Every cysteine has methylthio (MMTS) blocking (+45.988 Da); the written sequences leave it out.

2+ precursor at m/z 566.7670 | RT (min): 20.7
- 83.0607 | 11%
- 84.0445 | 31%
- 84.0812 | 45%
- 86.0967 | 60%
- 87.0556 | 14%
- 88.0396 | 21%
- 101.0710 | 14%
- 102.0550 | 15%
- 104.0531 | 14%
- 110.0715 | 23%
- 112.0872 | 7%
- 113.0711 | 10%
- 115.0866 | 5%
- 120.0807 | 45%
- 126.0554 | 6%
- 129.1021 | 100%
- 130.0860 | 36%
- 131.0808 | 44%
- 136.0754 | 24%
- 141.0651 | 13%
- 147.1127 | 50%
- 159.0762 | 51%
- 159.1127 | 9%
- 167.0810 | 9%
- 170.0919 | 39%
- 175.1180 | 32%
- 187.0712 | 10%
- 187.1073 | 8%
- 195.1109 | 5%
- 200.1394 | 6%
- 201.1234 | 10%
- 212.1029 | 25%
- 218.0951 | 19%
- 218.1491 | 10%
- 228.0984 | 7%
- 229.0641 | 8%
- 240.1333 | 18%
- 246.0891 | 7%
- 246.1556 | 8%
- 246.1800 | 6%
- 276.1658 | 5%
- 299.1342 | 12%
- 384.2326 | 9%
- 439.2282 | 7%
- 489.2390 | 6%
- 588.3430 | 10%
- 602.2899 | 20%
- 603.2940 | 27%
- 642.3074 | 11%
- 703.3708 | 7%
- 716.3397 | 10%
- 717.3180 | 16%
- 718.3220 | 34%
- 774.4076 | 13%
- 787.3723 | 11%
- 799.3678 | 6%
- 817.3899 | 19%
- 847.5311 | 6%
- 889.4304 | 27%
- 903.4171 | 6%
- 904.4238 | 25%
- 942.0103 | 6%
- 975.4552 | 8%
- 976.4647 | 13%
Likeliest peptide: ASASVDYYTR (confidence 0.99)
PTMs: none
Chemical formula: C49H73N13O18
Calculated monoisotopic mass: 1131.5197 Da
Precursor mass error: -0.2 ppm
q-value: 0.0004
Protein: Probable pyruvate dehydrogenase E1 component subunit alpha, mitochondrial (LOC103522423, A0A1S3DPY9)
Species: Diaphorina citri
Fragment ions: {"y1": 175.1180, "y2": 276.1658, "y3": 439.2282, "y4": 602.2899, "y5": 717.3180, "y7": 903.4171, "b2": 159.0762, "b2-H2O": 141.0651, "b3-H2O": 212.1029, "b4-H2O": 299.1342, "a2": 131.0808, "immonium D": 88.0396, "immonium R-NH3": 112.0872, "immonium Y": 136.0754}

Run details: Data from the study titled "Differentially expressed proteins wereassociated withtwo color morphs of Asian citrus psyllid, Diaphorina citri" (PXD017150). The sample originates from Diaphorina citri. Proteins were proteolysed with trypsin. Which instrument? Q Exactive.